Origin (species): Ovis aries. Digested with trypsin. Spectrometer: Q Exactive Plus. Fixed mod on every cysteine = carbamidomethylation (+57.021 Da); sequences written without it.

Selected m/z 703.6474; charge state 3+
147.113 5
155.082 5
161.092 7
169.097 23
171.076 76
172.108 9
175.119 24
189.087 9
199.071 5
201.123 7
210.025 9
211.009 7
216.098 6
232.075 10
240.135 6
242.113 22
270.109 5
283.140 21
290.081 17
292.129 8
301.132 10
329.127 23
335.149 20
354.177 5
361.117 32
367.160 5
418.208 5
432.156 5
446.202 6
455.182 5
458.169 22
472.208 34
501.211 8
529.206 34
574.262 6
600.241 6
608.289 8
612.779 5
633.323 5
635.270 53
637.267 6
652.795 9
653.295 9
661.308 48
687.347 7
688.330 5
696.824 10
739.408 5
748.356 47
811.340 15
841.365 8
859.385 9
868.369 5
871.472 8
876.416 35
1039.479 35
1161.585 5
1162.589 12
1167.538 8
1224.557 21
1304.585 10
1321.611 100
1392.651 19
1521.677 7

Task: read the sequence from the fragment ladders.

Since the precursor at m/z 703.6474 has charge 3+, its neutral mass is 2107.920 Da.

y ions, from the C-terminus, starting at water plus a proton (19.018):
y1 175.119: +156.101 = R
y2 335.149: +160.030 = C(+57.02)
y3 472.208: +137.059 = H
y4 635.270: +163.062 = Y
y5 748.356: +113.086 = L/I
y6 876.416: +128.060 = Q
y7 1039.479: +163.063 = Y
y8 1167.538: +128.059 = Q
y9 1224.557: +57.019 = G
y10 1321.611: +97.054 = P
y11 1392.651: +71.040 = A
y12 1521.677: +129.026 = E
Whole peptide (MH+) minus the last y ion: 587.25 = residues left unassigned

Sequence with mass gaps: [587.25 Da]EAPGQYQLYHCR. L is written for L/I.

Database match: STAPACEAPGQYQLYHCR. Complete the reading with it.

587.25: STAPAC(cam), 587.237 by calculation
Whole peptide: calculated 2107.920 Da, measured 2107.920.

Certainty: 0.99
Identified fragments: 155.082: internal-PG, 161.092: a2, 169.097: internal-AP, 171.076: b2-H2O, 175.119: y1, 189.087: b2, 232.075: internal-AC, 240.135: internal-APA, 242.113: b3-H2O, 283.140: internal-PGQ, 290.081: internal-CE, 292.129: internal-QY, 301.132: internal-YH, 329.127: internal-PAC, 335.149: y2, 354.177: internal-APGQ, 361.117: internal-ACE, 432.156: internal-ACEA, 446.202: internal-PGQY, 455.182: y3-NH3, 458.169: internal-PACE, 472.208: y3, 529.206: internal-PACEA, 574.262: internal-PGQYQ, 612.779: y9^2, 635.270: y4, 652.795: y10-NH3^2, 653.295: y10-NH3^2 isotope, 661.308: y10^2, 687.347: internal-PGQYQL, 696.824: y11^2, 748.356: y5, 841.365: y13^2, 859.385: y6-NH3, 868.369: y14-NH3^2, 876.416: y6, 1039.479: y7, 1167.538: y8, 1224.557: y9, 1304.585: y10-NH3, 1321.611: y10, 1392.651: y11, 1521.677: y12